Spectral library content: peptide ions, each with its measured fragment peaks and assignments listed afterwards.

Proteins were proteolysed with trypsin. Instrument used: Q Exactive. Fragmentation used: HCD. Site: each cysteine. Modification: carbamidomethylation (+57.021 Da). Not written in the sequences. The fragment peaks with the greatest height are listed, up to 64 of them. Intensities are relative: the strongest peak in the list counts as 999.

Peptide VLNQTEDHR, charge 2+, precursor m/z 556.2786
110.07: 75 = H immonium, 129.10: 83, 132.08: 150, 136.08: 59, 147.11: 75, 175.12: 204 = y1, 185.17: 901 = a2, 211.11: 21, 213.16: 341 = b2, 214.16: 19,
226.08: 76, 228.13: 65 = int(LN), 230.08: 67, 243.11: 174 = int(NQ), 246.18: 100, 291.16: 71, 294.16: 31 = y2-H2O, 301.48: 18, 301.52: 38, 310.17: 79 = b3-NH3,
311.11: 95, 312.18: 928 = y2, 327.20: 118 = b3, 344.16: 23 = int(NQT), 344.23: 59, 366.71: 17, 384.17: 56 = y6-H2O(2+), 384.67: 66 = y6-NH3(2+), 393.22: 19, 398.17: 19,
410.17: 48 = y3-NH3, 424.17: 20, 424.66: 20, 427.20: 92 = y3, 432.69: 200, 433.18: 126, 441.20: 32 = y7-H2O(2+), 441.69: 122 = y7-NH3(2+), 442.19: 19, 450.20: 259 = y7(2+),
455.26: 17 = b4, 489.71: 28, 492.28: 337, 497.74: 25 = y8-H2O(2+), 498.23: 79 = y8-NH3(2+), 506.74: 197 = y8(2+), 512.23: 67, 538.25: 69, 547.27: 20, 547.77: 69 = p-NH3(2+),
639.28: 18 = y5-H2O, 657.30: 544 = y5, 767.33: 65, 768.33: 97 = y6-NH3, 785.35: 315 = y6, 864.35: 30, 881.38: 54 = y7-H2O, 882.37: 177 = y7-NH3, 883.36: 63, 899.40: 999 = y7,
910.36: 52, 1012.48: 107 = y8, 1013.47: 24, 1023.44: 65
Estimated confidence: 99%

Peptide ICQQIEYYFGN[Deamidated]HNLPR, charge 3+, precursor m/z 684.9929
101.07: 184 = Q immonium, 110.07: 143 = H immonium, 120.08: 441 = F immonium, 129.10: 129, 131.12: 451, 133.04: 156 = C(cam) immonium, 136.08: 999 = Y immonium, 147.11: 148, 173.13: 241, 175.12: 243 = y1,
178.07: 133, 183.15: 163 = int(LP-CO), 201.12: 404, 211.14: 141 = int(LP), 214.16: 128, 226.08: 148, 240.10: 163, 243.13: 184 = int(IE), 244.09: 178, 244.17: 208,
246.13: 198 = a2, 256.17: 125, 257.10: 146, 257.13: 169 = int(QQ), 270.15: 180, 272.17: 444 = y2, 274.12: 426 = b2, 283.14: 142, 288.16: 175, 289.10: 275 = int(CQ),
326.17: 259, 353.18: 177, 383.23: 228, 404.71: 153 = y7(2+), 417.16: 224 = int(CQQ), 478.24: 244 = y8(2+), 482.22: 128, 499.30: 266 = y4, 530.24: 192 = b4, 559.78: 146 = y9(2+),
562.32: 208, 562.82: 556, 571.29: 743, 599.34: 295, 636.36: 606 = y5, 641.30: 254 = y10(2+), 699.34: 184, 751.38: 250 = y6, 798.48: 139, 799.48: 148,
802.45: 182, 808.41: 908 = y7, 812.43: 130, 817.89: 122 = y13-NH3(2+), 869.45: 724, 881.43: 195 = y14-H2O(2+), 913.50: 211, 914.50: 315, 955.47: 755 = y8, 968.52: 292,
1118.54: 400 = y9, 1124.64: 247, 1281.60: 272 = y10, 1410.66: 211 = y11
Estimated confidence: 99%

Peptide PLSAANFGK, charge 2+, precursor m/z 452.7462
101.07: 94, 102.06: 120, 104.05: 86, 110.07: 961, 120.08: 623 = F immonium, 129.10: 416 = y1-H2O, 130.07: 86, 130.09: 289 = y1-NH3, 136.08: 779, 141.10: 85,
143.12: 537, 147.11: 358 = y1, 157.13: 94, 159.09: 155, 171.11: 129, 174.06: 157, 175.12: 353, 183.15: 999 = a2, 185.17: 162, 199.18: 478,
201.12: 102, 204.13: 155 = y2, 207.11: 133, 209.14: 314, 211.14: 257 = b2, 215.14: 92, 227.18: 83, 237.14: 258, 244.17: 85, 283.14: 83,
292.17: 89, 306.16: 87, 308.17: 108, 333.19: 116 = y3-H2O, 335.69: 84, 351.20: 165 = y3, 360.20: 86, 408.26: 84, 422.21: 87, 424.26: 85,
434.24: 120, 465.25: 95 = y4, 472.33: 125, 475.26: 88, 516.29: 104, 522.28: 85, 536.28: 136 = y5, 586.28: 113, 607.32: 124 = y6, 622.33: 90,
657.35: 97, 660.35: 83, 662.34: 105, 669.34: 144, 679.35: 837, 693.35: 100, 694.35: 856 = y7, 719.39: 122, 733.34: 90, 790.42: 82 = y8-NH3,
791.38: 94, 792.42: 117, 807.43: 320 = y8, 859.42: 137
Estimated confidence: 99%

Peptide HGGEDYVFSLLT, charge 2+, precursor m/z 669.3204
101.07: 306, 102.06: 189 = y1-H2O, 110.07: 371 = H immonium, 115.09: 57, 120.08: 962 = F immonium, 120.09: 51, 129.07: 131, 129.10: 192, 130.07: 275, 130.09: 112,
136.08: 482 = Y immonium, 143.12: 649, 147.11: 166, 159.09: 332, 169.13: 115, 171.11: 346, 173.09: 94, 173.13: 139 = int(SL-CO), 175.12: 262, 183.15: 103,
185.16: 110, 187.14: 114, 197.13: 109, 199.11: 59, 199.18: 58, 201.09: 110, 201.12: 191 = int(SL), 215.14: 339 = y2-H2O, 217.10: 317, 217.14: 108,
227.10: 58, 233.15: 196 = y2, 235.14: 104, 240.10: 153, 242.15: 138, 244.17: 143, 257.12: 104, 301.52: 118, 304.16: 55, 316.16: 111,
324.16: 59, 379.66: 185 = b7(2+), 391.19: 51, 453.19: 125 = b8(2+), 487.71: 198 = b9-H2O(2+), 496.18: 56 = b5, 496.71: 102 = b9(2+), 530.26: 181, 601.29: 149, 659.24: 551 = b6,
714.33: 458, 729.35: 149, 745.36: 145, 758.31: 999 = b7, 800.38: 147, 847.45: 51, 858.40: 90, 905.38: 223 = b8, 974.40: 738 = b9-H2O, 992.41: 369 = b9,
1074.53: 53, 1077.49: 124, 1087.49: 266 = b10-H2O, 1105.50: 288 = b10
Estimated confidence: 99%

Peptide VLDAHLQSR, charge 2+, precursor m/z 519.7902
101.07: 34 = Q immonium, 104.05: 150, 110.07: 172 = H immonium, 120.08: 58, 129.10: 50, 136.08: 74, 145.10: 27, 147.11: 41, 157.13: 31, 175.12: 135 = y1,
185.17: 622 = a2, 187.11: 62, 199.18: 34, 201.07: 29, 209.10: 67 = int(AH), 213.16: 189 = b2, 219.08: 38, 225.12: 58, 229.12: 43 = int(LD), 243.13: 40,
245.13: 31 = y2-NH3, 247.08: 84, 262.15: 85 = y2, 272.17: 84, 299.06: 70, 320.68: 344 = y5(2+), 324.13: 75 = int(DAH), 328.19: 182 = b3, 338.68: 27, 340.18: 79,
356.20: 261 = y6(2+), 380.18: 101, 383.21: 38, 390.21: 223 = y3, 395.21: 28, 399.21: 36, 407.23: 61, 413.71: 327 = y7(2+), 435.24: 73, 437.21: 57 = int(LDAH),
461.25: 49 = y8-H2O(2+), 470.25: 460 = y8(2+), 496.30: 84, 503.29: 456 = y4, 508.29: 81 = a5, 511.28: 31 = p-NH3(2+), 536.28: 70 = b5, 554.30: 33, 565.27: 27, 582.31: 81,
640.35: 391 = y5, 649.37: 35 = b6, 679.36: 316, 682.40: 87, 711.39: 343 = y6, 789.41: 39, 793.40: 116, 795.49: 53, 808.40: 34 = y7-H2O, 809.40: 55 = y7-NH3,
826.42: 999 = y7, 908.42: 96, 919.39: 86, 939.50: 145 = y8
Estimated confidence: 99%